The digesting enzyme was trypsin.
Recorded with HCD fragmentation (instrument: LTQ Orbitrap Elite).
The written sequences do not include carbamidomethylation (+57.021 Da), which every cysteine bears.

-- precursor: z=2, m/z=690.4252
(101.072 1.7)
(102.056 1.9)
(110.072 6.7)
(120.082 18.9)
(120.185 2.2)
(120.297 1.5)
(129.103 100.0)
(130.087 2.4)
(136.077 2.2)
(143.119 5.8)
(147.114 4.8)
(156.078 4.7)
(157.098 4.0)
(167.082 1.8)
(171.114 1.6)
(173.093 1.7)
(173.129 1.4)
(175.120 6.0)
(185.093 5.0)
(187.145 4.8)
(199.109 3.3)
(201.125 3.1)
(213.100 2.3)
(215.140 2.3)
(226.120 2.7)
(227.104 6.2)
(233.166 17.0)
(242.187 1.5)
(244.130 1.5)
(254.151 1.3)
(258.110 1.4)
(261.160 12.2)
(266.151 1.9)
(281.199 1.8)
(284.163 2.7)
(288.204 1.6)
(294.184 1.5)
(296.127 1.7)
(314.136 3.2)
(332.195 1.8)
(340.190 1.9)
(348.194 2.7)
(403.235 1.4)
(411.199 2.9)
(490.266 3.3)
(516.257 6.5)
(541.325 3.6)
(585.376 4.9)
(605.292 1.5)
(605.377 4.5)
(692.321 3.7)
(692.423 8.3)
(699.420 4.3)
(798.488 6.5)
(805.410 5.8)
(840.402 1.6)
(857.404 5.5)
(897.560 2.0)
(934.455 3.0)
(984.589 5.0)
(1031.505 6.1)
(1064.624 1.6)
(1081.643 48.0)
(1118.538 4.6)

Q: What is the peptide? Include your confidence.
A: GLKPSVVNPVTLR
Confidence: 0.99

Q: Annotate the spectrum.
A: 143.119 is a2; 171.114 is b2; 175.120 is y1; 266.151 is internal PSV-H2O; 281.199 is b3-H2O; 284.163 is internal PSV; 288.204 is y2; 541.325 is y10 2+; 585.376 is y5; 605.377 is y11 2+; 699.420 is y6; 798.488 is y7; 897.560 is y8; 984.589 is y9; 1064.624 is y10-NH3; 1081.643 is y10

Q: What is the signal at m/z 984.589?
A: For m/z 984.589, the assignment is y9: the last 9 residues (SVVNPVTLR), charge 1+.

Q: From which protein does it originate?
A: Nuo1p (NUO1, A0A1D8PU10), residues 67 to 79.